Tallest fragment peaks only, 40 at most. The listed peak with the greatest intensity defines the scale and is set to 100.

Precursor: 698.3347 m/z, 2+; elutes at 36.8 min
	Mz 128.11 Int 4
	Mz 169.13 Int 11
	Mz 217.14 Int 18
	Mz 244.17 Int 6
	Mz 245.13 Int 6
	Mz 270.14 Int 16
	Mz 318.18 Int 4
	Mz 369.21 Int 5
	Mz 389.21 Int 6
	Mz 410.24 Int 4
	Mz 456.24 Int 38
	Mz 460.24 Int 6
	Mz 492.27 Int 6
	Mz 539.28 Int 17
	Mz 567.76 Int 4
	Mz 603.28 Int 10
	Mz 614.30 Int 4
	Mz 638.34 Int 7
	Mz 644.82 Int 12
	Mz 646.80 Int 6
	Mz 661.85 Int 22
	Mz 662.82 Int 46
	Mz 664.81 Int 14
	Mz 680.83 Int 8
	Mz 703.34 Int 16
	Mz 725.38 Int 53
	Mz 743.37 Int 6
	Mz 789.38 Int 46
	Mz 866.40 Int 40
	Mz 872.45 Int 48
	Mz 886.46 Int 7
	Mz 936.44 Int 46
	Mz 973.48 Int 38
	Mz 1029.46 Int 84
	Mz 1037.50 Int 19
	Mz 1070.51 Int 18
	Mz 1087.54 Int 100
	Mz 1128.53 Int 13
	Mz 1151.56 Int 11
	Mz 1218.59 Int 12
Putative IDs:
#1 IMNTFSVM[+15.9949]PS[+27.9949]PK | 85%
Modified residues: oxidation on M8 and formylation on S10 | Molecular formula: C61H98N14O19S2 | Calculated monoisotopic mass: 1394.6574 Da | Mass error: -1.8 ppm | Matched intensity: 51% | Measured neutral mass: 1394.655 Da
Peak identities: 217.14 a2 | 244.17 y2 | 245.13 b2 | 456.24 y4 | 539.28 y5-CH4SO | 567.76 y10-NH3++ | 603.28 y5 | 725.38 y7-CH4SO | 789.38 y7 | 872.45 y8-CH4SO | 936.44 y8 | 973.48 b9-CH4SO | 1087.54 y10-CH4SO

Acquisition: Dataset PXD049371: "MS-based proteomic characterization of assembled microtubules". The origin of the sample is Bos taurus. The sample: material: assembled microtubules from brain tubulin; treatment: assembly with GDP-tubulin. The peptides result from digestion with trypsin. Spectra were acquired on Q Exactive HF.